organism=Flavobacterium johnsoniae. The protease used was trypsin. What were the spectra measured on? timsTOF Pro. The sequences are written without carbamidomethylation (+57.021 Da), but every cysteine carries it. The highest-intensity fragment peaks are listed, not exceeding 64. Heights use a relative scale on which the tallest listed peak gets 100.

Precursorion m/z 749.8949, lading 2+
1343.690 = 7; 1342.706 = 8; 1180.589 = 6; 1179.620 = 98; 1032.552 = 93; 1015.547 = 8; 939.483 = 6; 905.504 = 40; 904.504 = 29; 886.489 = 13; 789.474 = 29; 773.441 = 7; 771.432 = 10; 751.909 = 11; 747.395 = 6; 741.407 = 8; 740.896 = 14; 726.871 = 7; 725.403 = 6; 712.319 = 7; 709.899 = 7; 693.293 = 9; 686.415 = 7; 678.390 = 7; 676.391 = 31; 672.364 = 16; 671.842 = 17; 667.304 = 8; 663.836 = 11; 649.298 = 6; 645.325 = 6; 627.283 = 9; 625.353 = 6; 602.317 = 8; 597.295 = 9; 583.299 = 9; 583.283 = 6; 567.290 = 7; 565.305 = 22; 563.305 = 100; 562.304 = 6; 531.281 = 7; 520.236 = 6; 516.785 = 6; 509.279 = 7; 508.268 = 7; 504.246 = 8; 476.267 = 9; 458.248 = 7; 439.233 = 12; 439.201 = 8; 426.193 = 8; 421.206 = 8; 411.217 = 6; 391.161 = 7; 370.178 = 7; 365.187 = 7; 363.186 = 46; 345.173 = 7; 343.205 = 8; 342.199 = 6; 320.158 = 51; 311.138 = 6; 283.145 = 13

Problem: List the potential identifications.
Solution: GVYFQDLISITDK
Confidence in the match: 99%

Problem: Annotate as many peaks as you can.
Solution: [(283.145, "int(YF-CO)"), (311.138, "int(YF)"), (320.158, "b3"), (345.173, "y3-H2O"), (363.186, "y3"), (391.161, "int(FQD)"), (476.267, "y4"), (504.246, "int(FQDL)"), (508.268, "y9-NH3(2+)"), (516.785, "y9(2+)"), (563.305, "y5"), (671.842, "y11(2+)"), (676.391, "y6"), (693.293, "b6-NH3"), (740.896, "parent-H2O(2+)"), (789.474, "y7"), (886.489, "y8-H2O"), (904.504, "y8"), (1015.547, "y9-NH3"), (1032.552, "y9"), (1179.620, "y10"), (1342.706, "y11")]

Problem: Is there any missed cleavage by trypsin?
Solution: Zero missed sites.

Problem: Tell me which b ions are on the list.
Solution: b3.

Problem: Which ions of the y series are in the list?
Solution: y3, y4, y5, y6, y7, y8, y9, y10 and y11.